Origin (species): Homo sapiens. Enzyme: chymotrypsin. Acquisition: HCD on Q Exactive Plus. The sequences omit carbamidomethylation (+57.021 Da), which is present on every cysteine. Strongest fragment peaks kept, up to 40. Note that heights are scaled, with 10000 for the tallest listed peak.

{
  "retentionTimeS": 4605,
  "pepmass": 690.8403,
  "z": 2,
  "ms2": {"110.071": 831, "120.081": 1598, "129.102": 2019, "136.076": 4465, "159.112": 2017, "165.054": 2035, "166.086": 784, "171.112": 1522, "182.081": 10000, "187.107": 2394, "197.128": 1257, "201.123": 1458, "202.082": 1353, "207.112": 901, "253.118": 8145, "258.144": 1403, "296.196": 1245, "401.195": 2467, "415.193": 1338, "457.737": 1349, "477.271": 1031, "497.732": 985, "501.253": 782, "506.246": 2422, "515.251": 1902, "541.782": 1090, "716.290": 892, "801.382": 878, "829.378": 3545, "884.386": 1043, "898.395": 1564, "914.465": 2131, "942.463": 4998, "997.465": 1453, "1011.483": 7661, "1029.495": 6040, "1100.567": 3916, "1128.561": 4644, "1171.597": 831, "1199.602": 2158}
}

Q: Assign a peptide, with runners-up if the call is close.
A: SNEDRNLLSVAY
Reliability: firm, 99%

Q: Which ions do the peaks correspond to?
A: y1 = 182.081 | y2 = 253.118 | b9-H2O = 1011.483 | b9 = 1029.495 | b8 = 942.463 | b10 = 1128.561 | imm Y = 136.076 | a10 = 1100.567 | b7 = 829.378 | b9-H2O++ = 506.246 | int SV = 187.107 | b11 = 1199.602 | a8 = 914.465 | int SV-CO = 159.112 | b9++ = 515.251 | int VA = 171.112 | int LS = 201.123 | int SVA = 258.144 | b2 = 202.082 | b7++ = 415.193 | b6 = 716.290 | a7 = 801.382 | a11 = 1171.597

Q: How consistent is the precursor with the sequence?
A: Error -1.5 ppm vs. calculated m/z 690.8413.

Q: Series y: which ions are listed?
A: y1 and y2.

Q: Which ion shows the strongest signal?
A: mz=182.081; ion=y1; description=the last residue (Y), charge 1+